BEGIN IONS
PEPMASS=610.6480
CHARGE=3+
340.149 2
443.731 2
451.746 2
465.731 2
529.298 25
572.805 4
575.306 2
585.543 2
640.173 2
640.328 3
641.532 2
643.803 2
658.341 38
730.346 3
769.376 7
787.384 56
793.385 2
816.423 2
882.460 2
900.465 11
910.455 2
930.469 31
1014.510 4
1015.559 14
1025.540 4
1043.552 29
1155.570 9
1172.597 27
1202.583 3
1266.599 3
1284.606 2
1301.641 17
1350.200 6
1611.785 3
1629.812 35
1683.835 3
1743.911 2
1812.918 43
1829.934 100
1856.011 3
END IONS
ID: SITHYK(hib)NLEEPEGVK
How sure: 0.90
Runners-up: nothing close
Formula: C81H128N20O28
Intensity explained: 82%
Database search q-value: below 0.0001
From protein: Pendrin (Slc26a4, Q9R155)
Observed mass: 1828.922 Da
What each peak is:
- y5, 529.298
- y6-H2O, 640.328
- y6, 658.341
- y7-H2O, 769.376
- y7, 787.384
- b6, 816.423
- y8-H2O, 882.460
- y8, 900.465
- b7, 930.469
- y9, 1014.510
- a8, 1015.559
- b8-H2O, 1025.540
- b8, 1043.552
- b9-NH3, 1155.570
- b9, 1172.597
- b10-NH3, 1284.606
- b10, 1301.641
- y13, 1629.812
- b14, 1683.835
- precursor, 1829.934

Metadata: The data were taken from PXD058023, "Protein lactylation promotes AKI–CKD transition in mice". Sampled organism(s): Mus musculus. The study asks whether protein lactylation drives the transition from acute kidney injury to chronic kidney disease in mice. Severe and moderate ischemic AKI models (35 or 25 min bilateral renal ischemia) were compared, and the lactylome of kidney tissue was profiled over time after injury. Experimental condition: material: kidney. Enzyme: trypsin. Analysis was carried out on timsTOF Pro. Peaks come from MaxQuant's processed lists, in which most multiply charged fragments are given as 1+.